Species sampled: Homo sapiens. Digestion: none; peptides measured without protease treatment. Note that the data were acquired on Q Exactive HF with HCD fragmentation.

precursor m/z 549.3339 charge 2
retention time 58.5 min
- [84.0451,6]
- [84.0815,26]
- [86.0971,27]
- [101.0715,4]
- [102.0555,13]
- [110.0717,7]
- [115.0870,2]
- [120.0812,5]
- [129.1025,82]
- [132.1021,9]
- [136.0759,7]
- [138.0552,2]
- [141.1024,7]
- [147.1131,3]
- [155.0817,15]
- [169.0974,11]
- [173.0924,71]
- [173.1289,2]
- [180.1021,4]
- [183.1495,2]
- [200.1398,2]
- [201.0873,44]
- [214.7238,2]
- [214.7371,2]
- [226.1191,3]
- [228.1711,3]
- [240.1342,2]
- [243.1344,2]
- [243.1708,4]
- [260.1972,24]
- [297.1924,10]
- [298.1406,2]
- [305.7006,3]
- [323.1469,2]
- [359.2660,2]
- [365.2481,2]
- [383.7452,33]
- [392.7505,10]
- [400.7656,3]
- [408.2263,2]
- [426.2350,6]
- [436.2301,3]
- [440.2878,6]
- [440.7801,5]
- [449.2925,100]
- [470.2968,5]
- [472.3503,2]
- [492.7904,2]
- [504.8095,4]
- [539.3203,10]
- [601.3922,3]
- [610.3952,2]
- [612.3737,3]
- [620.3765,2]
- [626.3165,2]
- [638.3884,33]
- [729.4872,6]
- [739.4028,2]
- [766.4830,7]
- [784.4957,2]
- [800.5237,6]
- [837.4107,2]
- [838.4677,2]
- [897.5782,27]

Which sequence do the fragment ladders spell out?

Precursor: m/z 549.3339; charge: 2+; neutral mass: 1096.653 Da.

y ions read from the C-terminal end; the starting point is water plus a proton (19.018):
y1 132.1021: +113.0843 = L/I
y2 260.1972: +128.0951 = K
y3 359.2660: +99.0688 = V
y4 472.3503: +113.0843 = L/I
y5 601.3922: +129.0419 = E
y6 729.4872: +128.0950 = K
y7 800.5237: +71.0365 = A
y8 897.5782: +97.0545 = P
The gap from the last y ion to the whole peptide (MH+) is 200.08, which corresponds to possibly A + E (order not shown)

Reading from the N-terminal end, the b series starts at a proton (1.007):
b2 201.0873: +200.0800 = possibly A + E, or C + P (order not shown)
b3 298.1406: +97.0533 = P
b ion 626.3165: +328.1759 = an unresolved gap
b ion 739.4028: +113.0863 = L/I
b ion 838.4677: +99.0649 = V
Spacing between the final b ion and MH+ minus water: 241.18 = possibly K + L/I (order not shown)

Putting the steps together: [200.0800 Da]PAKELVKL. This is not a full sequence. L stands for leucine or isoleucine, which have the same mass.

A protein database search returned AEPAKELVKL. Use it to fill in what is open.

200.0800: AE, 200.080 by calculation
Whole peptide: calculated 1096.649 Da, measured 1096.653.

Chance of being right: 99%
What each peak is: 132.10 (y1), 260.20 (y2), 359.27 (y3), 472.35 (y4), 601.39 (y5), 729.49 (y6), 365.25 (y6++), 800.52 (y7), 400.77 (y7++), 897.58 (y8), 449.29 (y8++), 201.09 (b2), 298.14 (b3), 626.32 (b6), 739.40 (b7), 838.47 (b8), 243.17 (y2-NH3), 440.29 (y8-H2O++), 440.78 (y8-NH3++), 504.81 (y9-H2O++), 240.13 (b5-H2O++), 173.09 (a2), 141.10 (PA-CO internal), 169.10 (PA internal), 200.14 (AK internal), 228.17 (VK internal), 243.13 (EL internal), 297.19 (PAK internal), 426.24 (EPAK internal), 470.30 (KELV internal), 539.32 (PAKEL internal), 638.39 (PAKELV internal), 84.05 (E-H2O immonium), 84.08 (K-NH3 immonium), 86.10 (L/I immonium), 102.06 (E immonium)